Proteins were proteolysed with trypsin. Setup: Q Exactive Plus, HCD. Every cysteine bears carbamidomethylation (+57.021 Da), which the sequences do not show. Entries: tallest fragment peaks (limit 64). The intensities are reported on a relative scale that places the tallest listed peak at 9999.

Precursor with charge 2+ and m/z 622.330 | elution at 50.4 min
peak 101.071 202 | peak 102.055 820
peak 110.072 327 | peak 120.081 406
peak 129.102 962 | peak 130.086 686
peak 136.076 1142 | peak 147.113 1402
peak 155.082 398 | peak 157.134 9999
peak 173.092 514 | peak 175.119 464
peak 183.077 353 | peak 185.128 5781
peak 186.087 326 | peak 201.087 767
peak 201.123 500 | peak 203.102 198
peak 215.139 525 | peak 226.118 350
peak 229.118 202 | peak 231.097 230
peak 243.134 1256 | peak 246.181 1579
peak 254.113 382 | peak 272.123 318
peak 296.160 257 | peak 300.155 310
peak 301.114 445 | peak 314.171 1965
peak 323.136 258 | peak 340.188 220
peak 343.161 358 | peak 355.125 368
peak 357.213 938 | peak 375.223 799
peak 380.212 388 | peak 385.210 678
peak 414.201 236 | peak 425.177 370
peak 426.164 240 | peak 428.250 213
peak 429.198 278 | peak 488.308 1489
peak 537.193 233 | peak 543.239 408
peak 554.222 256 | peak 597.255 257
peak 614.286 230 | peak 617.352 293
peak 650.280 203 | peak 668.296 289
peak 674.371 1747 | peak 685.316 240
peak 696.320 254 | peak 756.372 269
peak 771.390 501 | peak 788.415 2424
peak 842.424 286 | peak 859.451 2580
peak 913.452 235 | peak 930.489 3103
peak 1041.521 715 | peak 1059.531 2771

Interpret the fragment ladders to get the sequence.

The neutral mass is 1242.645 Da for the 2+ precursor at m/z 622.330.

y series read C-terminus first; origin at water plus a proton (19.018):
y1 147.113: +128.095 = K
y2 246.181: +99.068 = V
y3 375.223: +129.042 = E
y4 488.308: +113.085 = L/I
y5 617.352: +129.044 = E
y6 674.371: +57.019 = G
y7 788.415: +114.044 = N
y8 859.451: +71.036 = A
y9 930.489: +71.038 = A
y10 1059.531: +129.042 = E
Step from the last y ion to MH+: 184.12 = a gap (could be A + L/I, in either order)

b series, N-terminal end first, starting from the mass of a proton (1.007):
b2 185.128: +184.121 = a gap (could be A + L/I, in either order)
b3 314.171: +129.043 = E
b4 385.210: +71.039 = A

Result: [184.121]EAANGELEVK, incomplete where a mass is shown. I and L are not distinguished.

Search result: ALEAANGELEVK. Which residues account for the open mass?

The gap of 184.121 is AL, calculated 184.121.
The whole peptide comes to 1242.646 Da, against 1242.645 measured.

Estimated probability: 0.99
Fragment assignments:
- imm E, 102.06
- y1-H2O, 129.10
- y1-NH3, 130.09
- y1, 147.11
- a2, 157.13
- EA-CO internal, 173.09
- EA-H2O internal, 183.08
- b2, 185.13
- AN internal, 186.09
- EA internal, 201.09
- EV-CO internal, 201.12
- LE-CO internal, 215.14
- EV internal, 229.12
- LE internal, 243.13
- y2, 246.18
- EAA-H2O internal, 254.11
- EAA internal, 272.12
- b3-H2O, 296.16
- GEL internal, 300.16
- NGE internal, 301.11
- b3, 314.17
- y3-H2O, 357.21
- y3, 375.22
- b4, 385.21
- NGEL internal, 414.20
- GELE internal, 429.20
- y4, 488.31
- y5, 617.35
- y6, 674.37
- y7-NH3, 771.39
- y7, 788.42
- y8-NH3, 842.42
- y8, 859.45
- y9, 930.49
- y10-H2O, 1041.52
- y10, 1059.53